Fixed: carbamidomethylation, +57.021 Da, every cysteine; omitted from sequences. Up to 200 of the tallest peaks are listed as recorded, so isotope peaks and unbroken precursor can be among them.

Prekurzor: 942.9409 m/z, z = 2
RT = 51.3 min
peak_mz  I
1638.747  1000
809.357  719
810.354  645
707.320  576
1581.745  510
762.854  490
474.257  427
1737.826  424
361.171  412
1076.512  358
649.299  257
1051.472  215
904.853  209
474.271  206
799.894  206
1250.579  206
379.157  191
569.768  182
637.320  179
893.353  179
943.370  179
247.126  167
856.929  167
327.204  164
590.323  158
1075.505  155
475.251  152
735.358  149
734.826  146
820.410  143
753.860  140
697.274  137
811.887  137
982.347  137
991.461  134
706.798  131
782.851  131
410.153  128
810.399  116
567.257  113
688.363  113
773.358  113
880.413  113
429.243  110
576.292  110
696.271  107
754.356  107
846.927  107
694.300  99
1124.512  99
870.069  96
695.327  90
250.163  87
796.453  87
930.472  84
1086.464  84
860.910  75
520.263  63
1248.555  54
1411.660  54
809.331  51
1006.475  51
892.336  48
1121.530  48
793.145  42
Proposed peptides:
1. DAADHWLPVDQYIGGVE | 0.99
Chemical formula: C85H121N21O28
Share of listed intensity explained: 50%
Cleavages seen: 9 of 16
Observed mass: 1883.867 Da
Cleavage: one end was not made by the enzyme
Order not fixed by the main ion series: D1-W6, P8-V9, D10-Q11
Identified fragments: b15 = 1638.747, b7 = 809.357, b7 isotope = 810.354, b14 = 1581.745, b13++ = 762.854, y5 = 474.257, b16 = 1737.826, y4 = 361.171, y10 = 1076.512, y6 = 637.320, y2 = 247.126, int(IGGV) = 327.204, b13-H2O++ = 753.860, b14-NH3++ = 782.851, y8 = 880.413, b6 = 696.271, b13-H2O++ isotope = 754.356, b16-NH3++ = 860.910, b11 = 1248.555

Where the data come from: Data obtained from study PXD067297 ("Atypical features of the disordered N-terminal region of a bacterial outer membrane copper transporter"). Species: Caulobacter vibrioides NA1000. Sample conditions: strain: NA1000; medium: PYE. Digestion of the proteins employed trypsin. The mass spectrometer used for acquisition was timsTOF Pro.